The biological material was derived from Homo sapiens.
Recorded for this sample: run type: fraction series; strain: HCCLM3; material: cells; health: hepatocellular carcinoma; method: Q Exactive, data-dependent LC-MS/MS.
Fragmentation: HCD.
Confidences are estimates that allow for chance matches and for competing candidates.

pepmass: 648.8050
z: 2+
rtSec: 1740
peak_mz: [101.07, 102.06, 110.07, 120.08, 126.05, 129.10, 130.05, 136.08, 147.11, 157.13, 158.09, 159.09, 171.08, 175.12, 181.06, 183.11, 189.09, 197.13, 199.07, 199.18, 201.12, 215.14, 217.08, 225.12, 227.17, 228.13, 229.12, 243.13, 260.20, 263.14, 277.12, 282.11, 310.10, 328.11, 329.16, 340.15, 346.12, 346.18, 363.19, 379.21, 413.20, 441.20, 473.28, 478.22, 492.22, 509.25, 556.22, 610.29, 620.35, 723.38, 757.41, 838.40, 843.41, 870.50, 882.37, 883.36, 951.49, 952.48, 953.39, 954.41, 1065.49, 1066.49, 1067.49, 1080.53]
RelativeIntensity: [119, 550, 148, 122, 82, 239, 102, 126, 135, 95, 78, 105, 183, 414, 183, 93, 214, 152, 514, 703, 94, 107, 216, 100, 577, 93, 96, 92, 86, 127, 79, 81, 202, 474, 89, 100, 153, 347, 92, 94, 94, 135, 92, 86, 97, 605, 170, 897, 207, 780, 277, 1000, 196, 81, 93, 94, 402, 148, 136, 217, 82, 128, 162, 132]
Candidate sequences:
1. ESELDLTYGNR, probability 0.99
Modified residues: none; Theoretical neutral mass: 1295.5994 Da; Precursor neutral mass: 1295.595 Da
Marked peaks:
  838.40 y7
  610.29 y5
  723.38 y6
  509.25 y4
  102.06 a1
  199.07 b2-H2O
  328.11 b3-H2O
  175.12 y1
  951.49 y8
  346.18 y3
  217.08 b2
  189.09 a2
  556.22 b5-H2O
  346.12 b3
  197.13 int(LT-H2O)
  441.20 b4-H2O
  1080.53 y9
  136.08 Imm-Y
  215.14 int(LT)
  225.12 int(EL-H2O)
  492.22 y4-NH3
  229.12 int(LD)
  201.12 int(LD-CO)
  243.13 int(EL)
  329.16 y3-NH3
  158.09 y1-NH3